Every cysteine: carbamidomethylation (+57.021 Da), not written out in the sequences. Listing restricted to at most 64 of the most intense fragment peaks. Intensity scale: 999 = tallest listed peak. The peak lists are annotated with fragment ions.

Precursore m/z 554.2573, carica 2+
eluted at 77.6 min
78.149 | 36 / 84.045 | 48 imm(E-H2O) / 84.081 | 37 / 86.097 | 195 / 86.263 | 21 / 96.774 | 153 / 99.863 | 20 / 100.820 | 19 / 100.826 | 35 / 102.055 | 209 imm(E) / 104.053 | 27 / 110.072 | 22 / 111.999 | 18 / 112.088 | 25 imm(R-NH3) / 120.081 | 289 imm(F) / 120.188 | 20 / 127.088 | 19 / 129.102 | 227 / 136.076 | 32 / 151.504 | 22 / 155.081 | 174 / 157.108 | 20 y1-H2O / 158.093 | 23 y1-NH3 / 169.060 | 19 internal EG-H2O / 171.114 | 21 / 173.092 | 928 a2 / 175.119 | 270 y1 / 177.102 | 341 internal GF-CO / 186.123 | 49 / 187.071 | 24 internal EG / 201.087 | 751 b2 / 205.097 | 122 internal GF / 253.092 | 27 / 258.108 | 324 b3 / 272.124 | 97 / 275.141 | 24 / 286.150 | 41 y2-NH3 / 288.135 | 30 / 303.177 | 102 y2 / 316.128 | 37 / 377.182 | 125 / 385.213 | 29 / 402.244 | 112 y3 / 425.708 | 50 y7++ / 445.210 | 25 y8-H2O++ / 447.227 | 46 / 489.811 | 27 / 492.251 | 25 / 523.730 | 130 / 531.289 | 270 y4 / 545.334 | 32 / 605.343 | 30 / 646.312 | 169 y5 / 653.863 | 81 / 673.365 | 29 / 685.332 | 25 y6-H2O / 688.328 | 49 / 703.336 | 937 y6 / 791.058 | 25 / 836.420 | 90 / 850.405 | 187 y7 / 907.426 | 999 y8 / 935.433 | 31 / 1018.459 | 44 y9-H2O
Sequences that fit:
1. AEGFGDEVQR (near certain, 99%)
PTMs: none
Chemical formula: C46H70N14O18
Residues whose order the peaks leave open: A1-E2

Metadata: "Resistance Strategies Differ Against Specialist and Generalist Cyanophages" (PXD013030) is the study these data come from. The proteins underwent trypsin digestion. The instrument in this experiment was Q Exactive; ions were fragmented by HCD.